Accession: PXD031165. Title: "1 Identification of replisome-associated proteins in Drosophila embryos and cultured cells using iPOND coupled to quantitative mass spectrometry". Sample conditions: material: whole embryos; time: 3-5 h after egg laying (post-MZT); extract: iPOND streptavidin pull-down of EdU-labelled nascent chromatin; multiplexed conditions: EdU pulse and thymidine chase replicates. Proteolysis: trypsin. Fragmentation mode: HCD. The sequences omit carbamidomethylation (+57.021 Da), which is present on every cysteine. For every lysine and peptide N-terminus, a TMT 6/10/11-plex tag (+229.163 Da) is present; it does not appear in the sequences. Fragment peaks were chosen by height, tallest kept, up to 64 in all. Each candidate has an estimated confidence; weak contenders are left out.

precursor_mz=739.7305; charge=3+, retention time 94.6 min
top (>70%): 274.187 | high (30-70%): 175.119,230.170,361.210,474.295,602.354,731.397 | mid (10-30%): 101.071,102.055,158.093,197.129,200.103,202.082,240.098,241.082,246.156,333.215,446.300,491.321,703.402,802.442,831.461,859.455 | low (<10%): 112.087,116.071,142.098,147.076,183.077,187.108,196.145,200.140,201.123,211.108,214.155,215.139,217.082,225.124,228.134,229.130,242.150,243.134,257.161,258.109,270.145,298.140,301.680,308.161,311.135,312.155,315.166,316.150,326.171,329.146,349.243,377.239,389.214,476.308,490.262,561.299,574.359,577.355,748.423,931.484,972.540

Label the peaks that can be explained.
274.19	y2+
474.30	b2+
602.35	b3+
361.21	b1+
175.12	y1+
230.17	intact tag
731.40	b4+
859.46	b5+
101.07	imm(Q)
200.10	int. AQ
202.08	int. SN
333.22	a1+
802.44	y7+
197.13	int. IT-H2O
240.10	int. QE-H2O
158.09	y1-NH3+
446.30	a2+
703.40	a4+
831.46	a5+
102.06	imm(E)
257.16	y2-NH3+
215.14	int. IT
243.13	int. LE
329.15	int. EAQ
311.14	int. EAQ-H2O
574.36	a3+
200.14	int. NL-CO
490.26	y4+
258.11	int. QE
931.48	y8+
214.16	int. IQ-CO
315.17	int. ISN
389.21	y3+
242.15	int. IQ
228.13	int. NL
298.14	int. TDV-H2O
316.15	int. TDV
225.12	int. LE-H2O
217.08	int. TD
112.09	imm(R-NH3)
972.54	b6+
201.12	int. IS

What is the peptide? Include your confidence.
  MIQEQISNLEAQITDVR [99%]

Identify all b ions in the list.
b1, b2, b3, b4, b5 and b6.

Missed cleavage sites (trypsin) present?
It has none.

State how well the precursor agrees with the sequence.
By calculation the m/z is 739.7297, which means an error of +1.0 ppm.